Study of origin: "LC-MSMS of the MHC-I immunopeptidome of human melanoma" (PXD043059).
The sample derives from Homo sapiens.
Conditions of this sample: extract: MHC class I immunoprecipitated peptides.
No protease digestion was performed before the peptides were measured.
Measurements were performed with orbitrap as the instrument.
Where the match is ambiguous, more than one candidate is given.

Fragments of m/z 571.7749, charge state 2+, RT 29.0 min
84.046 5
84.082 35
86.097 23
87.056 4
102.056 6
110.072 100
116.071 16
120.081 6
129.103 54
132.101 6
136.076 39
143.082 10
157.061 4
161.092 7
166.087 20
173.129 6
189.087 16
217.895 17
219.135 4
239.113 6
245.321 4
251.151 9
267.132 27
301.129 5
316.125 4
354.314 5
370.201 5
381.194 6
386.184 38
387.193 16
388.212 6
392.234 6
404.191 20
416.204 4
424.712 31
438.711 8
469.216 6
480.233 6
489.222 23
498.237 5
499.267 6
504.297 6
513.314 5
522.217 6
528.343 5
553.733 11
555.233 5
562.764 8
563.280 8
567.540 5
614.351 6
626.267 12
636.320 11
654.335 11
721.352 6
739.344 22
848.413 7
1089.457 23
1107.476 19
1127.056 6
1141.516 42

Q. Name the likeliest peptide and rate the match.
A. STYHHLHTF 99%

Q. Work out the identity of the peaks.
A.
86.10 → imm L/I
110.07 → imm H
120.08 → imm F
136.08 → imm Y
161.09 → a2
166.09 → y1
189.09 → b2
239.11 → internal HT
251.15 → internal HL
267.13 → y2
301.13 → internal YH
386.18 → y3-H2O
387.19 → y6-H2O++
388.21 → internal HHL
404.19 → y3
438.71 → b7++
480.23 → b8-H2O++
499.27 → y4-H2O
562.76 → precursor-H2O++
626.27 → b5
636.32 → y5-H2O
654.34 → y5
721.35 → b6-H2O
739.34 → b6

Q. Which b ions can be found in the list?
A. b2, b5, b6 and b7.